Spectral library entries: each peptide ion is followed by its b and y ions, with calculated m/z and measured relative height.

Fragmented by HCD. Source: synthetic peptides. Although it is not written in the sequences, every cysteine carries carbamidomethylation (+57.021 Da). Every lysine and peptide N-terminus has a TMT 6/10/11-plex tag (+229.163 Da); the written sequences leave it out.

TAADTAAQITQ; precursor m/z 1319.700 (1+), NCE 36
> 248.124 : 4% y2
> 331.218 : 19% b1
> 402.255 : 23% b2
> 473.292 : 18% b3
> 588.319 : 100% b4
> 689.367 : 52% b5
> 760.404 : 61% b6
> 831.441 : 52% b7
> 959.500 : 53% b8
> 1072.584 : 8% b9
> 1173.631 : 1% b10

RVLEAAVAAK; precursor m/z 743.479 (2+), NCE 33
> 376.276 : 100% y1
> 386.271 : 62% b1
> 447.313 : 49% y2
> 484.808 : 8% b7++
> 485.340 : 10% b2
> 518.350 : 57% y3
> 520.327 : 12% b8++
> 555.845 : 6% b9++
> 598.424 : 6% b3
> 617.418 : 20% y4
> 688.456 : 23% y5
> 727.466 : 76% b4
> 759.493 : 81% y6
> 798.503 : 14% b5
> 869.541 : 13% b6
> 888.535 : 17% y7
> 968.609 : 17% b7
> 1001.619 : 21% y8
> 1039.646 : 18% b8
> 1100.688 : 37% y9
> 1110.683 : 29% b9

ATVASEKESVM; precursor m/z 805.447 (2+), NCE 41
> 150.058 : 2% y1
> 301.207 : 86% b1
> 402.255 : 100% b2
> 501.323 : 61% b3
> 572.361 : 55% b4
> 573.350 : 26% b7++
> 637.871 : 31% b8++
> 659.393 : 31% b5
> 681.387 : 29% b9++
> 730.922 : 4% b10++
> 788.435 : 32% b6
> 822.459 : 22% y5
> 951.502 : 5% y6
> 1038.534 : 14% y7
> 1109.571 : 13% y8
> 1208.639 : 4% y9
> 1309.687 : 4% y10

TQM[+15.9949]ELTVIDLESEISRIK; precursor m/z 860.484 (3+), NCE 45
> 331.218 : 43% b1
> 376.276 : 100% y1
> 423.292 : 5% y5++
> 459.276 : 30% b2
> 487.813 : 6% y6++
> 489.360 : 39% y2
> 531.329 : 9% y7++
> 606.312 : 5% b3
> 652.393 : 24% y9++
> 732.493 : 6% y4
> 735.354 : 14% b4
> 766.448 : 5% y11++
> 815.982 : 7% y12++
> 845.577 : 6% y5
> 848.439 : 7% b5
> 949.486 : 7% b6
> 974.620 : 6% y6
> 1061.652 : 22% y7
> 1190.694 : 11% y8
> 1303.778 : 22% y9
> 1418.805 : 18% y10
> 1531.889 : 6% y11

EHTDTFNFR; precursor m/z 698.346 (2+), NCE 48
> 175.119 : 91% y1
> 322.187 : 28% y2
> 356.677 : 73% b4++
> 359.213 : 100% b1
> 407.201 : 12% b5++
> 436.230 : 12% y3
> 496.272 : 52% b2
> 583.299 : 11% y4
> 597.319 : 11% b3
> 684.346 : 67% y5
> 712.346 : 48% b4
> 799.373 : 10% y6
> 813.394 : 6% b5
> 900.421 : 4% y7

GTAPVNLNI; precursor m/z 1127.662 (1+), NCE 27
> 246.145 : 2% y2
> 287.192 : 4% b1
> 388.239 : 16% b2
> 459.276 : 100% b3
> 473.272 : 3% y4
> 556.329 : 8% b4
> 655.398 : 55% b5
> 669.393 : 48% y6
> 740.430 : 12% y7
> 769.441 : 60% b6
> 841.478 : 2% y8
> 882.525 : 77% b7
> 996.568 : 49% b8

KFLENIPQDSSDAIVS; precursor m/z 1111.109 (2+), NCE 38
> 205.118 : 4% y2
> 587.428 : 27% b1
> 714.934 : 9% b8++
> 734.497 : 16% b2
> 772.448 : 28% b9++
> 815.964 : 5% b10++
> 847.581 : 15% b3
> 859.480 : 1% b11++
> 916.993 : 39% b12++
> 952.512 : 8% b13++
> 976.623 : 23% b4
> 1090.666 : 100% b5
> 1203.750 : 51% b6

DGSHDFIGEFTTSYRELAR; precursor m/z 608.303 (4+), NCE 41
> 175.119 : 18% y1
> 246.156 : 3% y2
> 313.658 : 27% b4++
> 345.197 : 4% b1
> 359.240 : 5% y3
> 371.172 : 100% b5++
> 402.219 : 6% b2
> 444.706 : 9% b6++
> 447.743 : 1% y7++
> 488.283 : 5% y4
> 489.251 : 42% b3
> 498.267 : 1% y8++
> 548.791 : 2% y9++
> 594.280 : 1% b9++
> 622.325 : 8% y10++
> 626.310 : 3% b4
> 686.846 : 2% y11++
> 715.357 : 25% y12++
> 741.336 : 10% b5
> 771.899 : 10% y13++
> 845.433 : 5% y14++
> 902.947 : 2% y15++

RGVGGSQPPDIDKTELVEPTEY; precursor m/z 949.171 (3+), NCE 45
> 182.081 : 100% y1
> 222.150 : 5% b2++
> 328.706 : 7% b5++
> 372.222 : 24% b6++
> 386.271 : 55% b1
> 412.171 : 11% y3
> 436.251 : 97% b7++
> 443.293 : 9% b2
> 484.777 : 24% b8++
> 509.224 : 21% y4
> 533.304 : 4% b9++
> 542.361 : 8% b3
> 590.817 : 43% b10++
> 599.383 : 11% b4
> 647.359 : 4% b11++
> 656.404 : 19% b5
> 704.873 : 19% b12++
> 743.436 : 72% b6
> 871.495 : 97% b7
> 883.502 : 19% b13++
> 934.026 : 8% b14++
> 998.547 : 35% b15++
> 1055.089 : 5% b16++
> 1180.627 : 69% b10
> 1408.738 : 32% b12

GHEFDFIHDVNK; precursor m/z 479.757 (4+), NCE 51
> 212.629 : 25% b2++
> 277.150 : 33% b3++
> 287.192 : 73% b1
> 350.684 : 11% b4++
> 376.276 : 27% y1
> 408.198 : 77% b5++
> 421.240 : 4% y5++
> 424.251 : 100% b2
> 490.319 : 35% y2
> 553.293 : 36% b3
> 589.387 : 16% y3
> 700.362 : 7% b4
> 704.414 : 13% y4
> 815.389 : 43% b5
> 841.473 : 3% y5
> 962.457 : 4% b6

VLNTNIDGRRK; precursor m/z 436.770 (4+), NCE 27
> 249.171 : 100% y4+++
> 287.514 : 4% y5+++
> 329.239 : 24% b1
> 373.253 : 13% y4++
> 376.276 : 13% y1
> 396.905 : 9% y8+++
> 430.767 : 26% y5++
> 442.323 : 31% b2
> 487.309 : 15% y6++
> 544.330 : 13% y7++
> 556.366 : 37% b3
> 594.854 : 6% y8++
> 657.413 : 13% b4
> 771.456 : 7% b5
> 999.567 : 13% b7

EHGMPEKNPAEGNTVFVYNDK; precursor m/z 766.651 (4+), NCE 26
> 376.276 : 21% y1
> 384.708 : 16% y4++
> 434.242 : 5% y5++
> 491.303 : 32% y2
> 507.777 : 11% y6++
> 560.292 : 11% b11+++
> 605.346 : 74% y3
> 617.314 : 21% b13+++
> 634.347 : 11% b7++
> 650.996 : 89% b14+++
> 684.019 : 53% b15+++
> 691.369 : 16% b8++
> 733.042 : 74% b16+++
> 768.409 : 100% y4
> 775.414 : 11% b10++
> 839.935 : 16% b11++
> 867.477 : 26% y5
> 925.467 : 11% b13++
> 975.991 : 11% b14++
> 1014.546 : 37% y6
> 1025.525 : 37% b15++
> 1099.059 : 26% b16++
> 1148.594 : 11% b17++

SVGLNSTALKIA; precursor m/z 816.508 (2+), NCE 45
> 317.202 : 100% b1
> 416.271 : 37% b2
> 473.292 : 63% b3
> 560.397 : 22% y3
> 586.376 : 25% b4
> 673.481 : 10% y4
> 700.419 : 26% b5
> 715.443 : 3% b10++
> 744.518 : 7% y5
> 787.451 : 16% b6
> 888.499 : 16% b7
> 932.598 : 5% y7
> 959.536 : 15% b8
> 1046.641 : 2% y8
> 1072.620 : 6% b9